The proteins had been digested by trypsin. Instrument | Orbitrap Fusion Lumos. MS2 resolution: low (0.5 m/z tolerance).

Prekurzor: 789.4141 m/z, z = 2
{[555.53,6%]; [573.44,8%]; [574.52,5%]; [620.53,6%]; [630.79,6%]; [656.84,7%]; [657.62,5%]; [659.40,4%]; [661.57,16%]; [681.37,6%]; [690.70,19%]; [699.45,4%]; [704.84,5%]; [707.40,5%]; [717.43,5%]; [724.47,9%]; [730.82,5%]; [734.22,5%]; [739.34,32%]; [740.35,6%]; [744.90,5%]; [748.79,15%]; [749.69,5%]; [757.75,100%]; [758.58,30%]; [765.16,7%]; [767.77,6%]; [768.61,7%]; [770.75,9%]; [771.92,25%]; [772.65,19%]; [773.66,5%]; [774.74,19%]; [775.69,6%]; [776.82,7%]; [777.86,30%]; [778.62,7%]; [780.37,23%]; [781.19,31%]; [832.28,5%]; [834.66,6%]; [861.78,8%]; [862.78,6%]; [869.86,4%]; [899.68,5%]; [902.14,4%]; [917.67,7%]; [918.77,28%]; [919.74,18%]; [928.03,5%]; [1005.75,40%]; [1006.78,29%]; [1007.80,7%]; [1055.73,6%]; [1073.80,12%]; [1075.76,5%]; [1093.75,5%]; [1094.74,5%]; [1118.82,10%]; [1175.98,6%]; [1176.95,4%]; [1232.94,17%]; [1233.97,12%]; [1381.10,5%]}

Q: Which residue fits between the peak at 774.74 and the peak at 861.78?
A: The match is serine (S): gap 87.04, residue mass 87.03.

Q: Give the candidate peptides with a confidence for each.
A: TPM[Oxidation]GGLSGSLSALAATK (confidence 99%)

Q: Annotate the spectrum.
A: 1005.75: y11 | 739.34: y16++ | 1006.78: y11 13C | 918.77: y10 | 780.37: precursor-H2O++ | 690.70: y15++ | 774.74: y8 | 919.74: y10 13C | 1232.94: y14 | 661.57: y7 | 1233.97: y14 13C | 1118.82: y12 | 573.44: b6 | 861.78: y9 | 917.67: b10 | 555.53: b6-H2O | 775.69: y8 13C | 1175.98: y13 | 862.78: y9 13C | 1075.76: b12 | 899.68: b10-H2O | 574.52: y6 | 717.43: b8 | 699.45: b8-H2O | 1176.95: y13 13C

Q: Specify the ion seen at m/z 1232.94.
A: You are looking at y14 at m/z 1232.94, which corresponds to the last 14 residues (GGLSGSLSALAATK), charge 1+.

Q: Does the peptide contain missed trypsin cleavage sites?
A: There are none.

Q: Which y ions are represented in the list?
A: y6, y7, y8, y9, y10, y11, y12, y13, y14, y15 and y16.

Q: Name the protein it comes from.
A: Acetyl-CoA C-acetyltransferase (SELMODRAFT_146037, D8RD07), residues 27 to 43 (other genes whose proteins hold it: 1).